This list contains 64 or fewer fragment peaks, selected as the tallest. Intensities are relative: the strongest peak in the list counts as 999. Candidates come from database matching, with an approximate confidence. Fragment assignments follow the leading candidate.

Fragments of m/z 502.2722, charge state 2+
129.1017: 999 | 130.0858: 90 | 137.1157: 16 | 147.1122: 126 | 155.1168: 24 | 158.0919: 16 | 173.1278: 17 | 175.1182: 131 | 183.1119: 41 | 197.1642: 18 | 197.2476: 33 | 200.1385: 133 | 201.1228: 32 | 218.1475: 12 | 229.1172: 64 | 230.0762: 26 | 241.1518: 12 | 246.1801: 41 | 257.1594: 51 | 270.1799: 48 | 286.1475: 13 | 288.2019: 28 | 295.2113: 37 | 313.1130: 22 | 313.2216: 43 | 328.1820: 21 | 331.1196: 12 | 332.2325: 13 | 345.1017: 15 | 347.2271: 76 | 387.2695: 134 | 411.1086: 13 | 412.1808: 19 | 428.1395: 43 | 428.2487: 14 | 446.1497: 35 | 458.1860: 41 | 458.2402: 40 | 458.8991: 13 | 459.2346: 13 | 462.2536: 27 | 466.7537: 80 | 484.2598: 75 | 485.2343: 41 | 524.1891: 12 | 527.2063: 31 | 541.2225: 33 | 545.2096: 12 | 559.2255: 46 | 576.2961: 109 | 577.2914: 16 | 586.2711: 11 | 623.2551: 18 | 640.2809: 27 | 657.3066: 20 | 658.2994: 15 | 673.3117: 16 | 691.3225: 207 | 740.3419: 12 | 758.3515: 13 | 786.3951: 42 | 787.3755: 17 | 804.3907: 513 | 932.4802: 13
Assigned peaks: y1 (147.1122), y2 (246.1801), y3 (347.2271), y4 (462.2536), y5 (576.2961), y6 (691.3225), y8²⁺ (466.7537), b2 (200.1385), b3 (313.2216), b4 (428.2487), y1-H2O (129.1017), y1-NH3 (130.0858), y6-H2O (673.3117), y7-H2O (786.3951), y7-NH3 (787.3755), y8-NH3²⁺ (458.2402), b2-NH3 (183.1119), b3-H2O (295.2113), DND internal (345.1017), DNDT internal (446.1497), LDND internal (458.1860)
Call: AKLDNDTVK (confidence 99%)
Modified residues: none
Formula: C42H74N12O16
Monoisotopic mass: 1002.5346 Da
Source protein: Msx2-interacting protein (SPEN, Q96T58)
Measured neutral mass: 1002.530 Da
Order not fixed by the main ion series: none

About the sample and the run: The sample was sourced from Homo sapiens. The sample: strain: HEK293; material: cells; extract: total proteome; method: SILAC labelling; fraction: 07. The peptides result from digestion with trypsin. The fragmentation method was HCD.